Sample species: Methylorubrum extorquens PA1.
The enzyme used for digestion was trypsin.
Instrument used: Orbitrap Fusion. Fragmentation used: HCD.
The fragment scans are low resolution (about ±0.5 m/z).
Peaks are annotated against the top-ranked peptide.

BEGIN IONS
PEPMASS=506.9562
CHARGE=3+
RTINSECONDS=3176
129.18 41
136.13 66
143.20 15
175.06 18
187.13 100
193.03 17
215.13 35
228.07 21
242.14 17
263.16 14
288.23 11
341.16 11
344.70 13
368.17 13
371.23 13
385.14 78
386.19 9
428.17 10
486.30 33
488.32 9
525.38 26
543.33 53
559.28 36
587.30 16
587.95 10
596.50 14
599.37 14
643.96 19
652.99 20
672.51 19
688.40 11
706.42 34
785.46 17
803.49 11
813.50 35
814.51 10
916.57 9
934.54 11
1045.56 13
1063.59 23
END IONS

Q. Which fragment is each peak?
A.
187.13: a2
385.14: y3
136.13: Imm-Y
543.33: y5
559.28: b10-H2O(2+) or b10-NH3(2+)
813.50: b7
215.13: b2
706.42: y6
486.30: y4
525.38: y5-H2O
1063.59: y9
652.99: y11(2+)
643.96: y11-H2O(2+)
175.06: y1
193.03: y3(2+)
587.30: y10-H2O(2+)
596.50: y10(2+)
344.70: y6-H2O(2+)
1045.56: y9-H2O
368.17: y3-NH3
688.40: y6-H2O
288.23: y2
934.54: y8
814.51: b7 iso1
386.19: y3 iso1

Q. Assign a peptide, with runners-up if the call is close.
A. TLIKEIDYGTPIR
How sure: confident, 99%
Other candidates: none close

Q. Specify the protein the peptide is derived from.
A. Formate dehydrogenase subunit alpha (BK022_05315, A0A1S1P3A3), residues 2 to 14; the same sequence is also encoded elsewhere (other genes: 1).

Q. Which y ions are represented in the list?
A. y1, y2, y3, y4, y5, y6, y8, y9, y10 and y11.